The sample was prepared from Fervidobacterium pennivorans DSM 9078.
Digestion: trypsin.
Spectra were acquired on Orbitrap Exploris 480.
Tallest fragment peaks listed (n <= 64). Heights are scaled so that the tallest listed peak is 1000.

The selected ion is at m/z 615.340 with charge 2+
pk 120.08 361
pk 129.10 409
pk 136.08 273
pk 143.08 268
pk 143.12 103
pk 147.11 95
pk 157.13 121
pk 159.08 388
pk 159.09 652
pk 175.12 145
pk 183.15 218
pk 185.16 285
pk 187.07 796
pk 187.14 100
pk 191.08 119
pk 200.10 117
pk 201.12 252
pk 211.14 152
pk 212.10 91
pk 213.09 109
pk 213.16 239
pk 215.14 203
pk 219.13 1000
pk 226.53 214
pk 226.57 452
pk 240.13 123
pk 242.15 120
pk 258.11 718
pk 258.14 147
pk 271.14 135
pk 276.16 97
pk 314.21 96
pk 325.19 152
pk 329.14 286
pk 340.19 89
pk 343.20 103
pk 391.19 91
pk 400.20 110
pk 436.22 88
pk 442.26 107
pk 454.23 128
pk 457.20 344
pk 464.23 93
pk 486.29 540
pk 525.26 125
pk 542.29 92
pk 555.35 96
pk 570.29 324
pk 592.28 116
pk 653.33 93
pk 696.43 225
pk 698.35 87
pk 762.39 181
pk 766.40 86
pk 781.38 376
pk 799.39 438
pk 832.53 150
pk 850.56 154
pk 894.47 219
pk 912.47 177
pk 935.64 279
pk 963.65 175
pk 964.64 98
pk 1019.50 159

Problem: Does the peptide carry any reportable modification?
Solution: No, there is none to report.

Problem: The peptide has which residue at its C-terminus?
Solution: The residue is serine (S).

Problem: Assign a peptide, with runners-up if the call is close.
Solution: DAAAQIQTLVLS, probability 99%

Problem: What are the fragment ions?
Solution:
219.13	y2
187.07	b2
258.11	b3
799.39	b8
159.08	a2
781.38	b8-H2O
457.20	b5
570.29	b6
329.14	b4
201.12	y2-H2O
894.47	b9-H2O
912.47	b9
325.19	internal-IQT-H2O
271.14	internal-AAQ
442.26	internal-QTLV
343.20	internal-IQT
314.21	internal-TLV
542.29	a6
698.35	b7

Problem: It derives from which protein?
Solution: Methyl-accepting chemotaxis protein (Ferpe_0367, H9UAG4), residues 36 to 47.

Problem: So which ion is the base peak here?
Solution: m/z 219.13 represents y2, namely the last 2 residues (LS), charge 1+.

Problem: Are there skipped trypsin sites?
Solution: No site was missed.

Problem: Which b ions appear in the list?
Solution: b2, b3, b4, b5, b6, b7, b8 and b9.